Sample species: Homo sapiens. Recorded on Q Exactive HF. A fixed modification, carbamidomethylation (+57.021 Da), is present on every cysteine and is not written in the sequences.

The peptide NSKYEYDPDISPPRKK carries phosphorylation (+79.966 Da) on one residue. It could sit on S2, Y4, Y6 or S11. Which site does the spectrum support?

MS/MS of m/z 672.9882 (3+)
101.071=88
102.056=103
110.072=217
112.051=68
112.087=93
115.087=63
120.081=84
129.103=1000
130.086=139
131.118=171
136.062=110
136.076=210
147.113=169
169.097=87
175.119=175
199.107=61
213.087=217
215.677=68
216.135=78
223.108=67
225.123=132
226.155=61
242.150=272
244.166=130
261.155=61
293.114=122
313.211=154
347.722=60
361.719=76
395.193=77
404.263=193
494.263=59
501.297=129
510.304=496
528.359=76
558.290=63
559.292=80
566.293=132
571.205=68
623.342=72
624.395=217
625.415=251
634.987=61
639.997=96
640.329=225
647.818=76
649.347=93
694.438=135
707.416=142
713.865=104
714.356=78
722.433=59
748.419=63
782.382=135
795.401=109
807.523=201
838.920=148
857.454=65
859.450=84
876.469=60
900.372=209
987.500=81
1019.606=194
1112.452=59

The modified site is S11, giving NSKYEYDPDIS(ph)PPRKK. Fits S11, not Y6: y(9)++ at 559.292, b(7) at 900.372 and b(9) at 1112.452. The signal assigned to y(9)++ at 559.292, b(7) at 900.372 and b(9) at 1112.452 is compatible with S11 and not with Y4. Take y(9)++ at 559.292, b(7) at 900.372 and b(9) at 1112.452: this evidence fits S11 and not S2.

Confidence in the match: 99%
What each peak is: {"imm E": 102.056, "imm R-NH3": 112.087, "y(1)-H2O": 129.103, "y(1)-NH3": 130.086, "imm Y": 136.076, "y(1)": 147.113, "y(5)++": 313.211, "y(6)-H3PO4++": 347.722, "y(7)-H3PO4++": 404.263, "y(9)-H3PO4++": 510.304, "y(4)": 528.359, "y(9)++": 559.292, "internal-YEYD": 571.205, "y(5)": 625.415, "parent-H3PO4+++": 640.329, "y(11)-H3PO4++": 649.347, "y(6)-H3PO4": 694.438, "y(12)-H3PO4++": 713.865, "y(12)-H3PO4++ isotope": 714.356, "y(13)-H3PO4++": 795.401, "y(7)-H3PO4": 807.523, "y(14)-H3PO4++": 859.450, "b(7)": 900.372, "y(9)-H3PO4": 1019.606, "b(9)": 1112.452}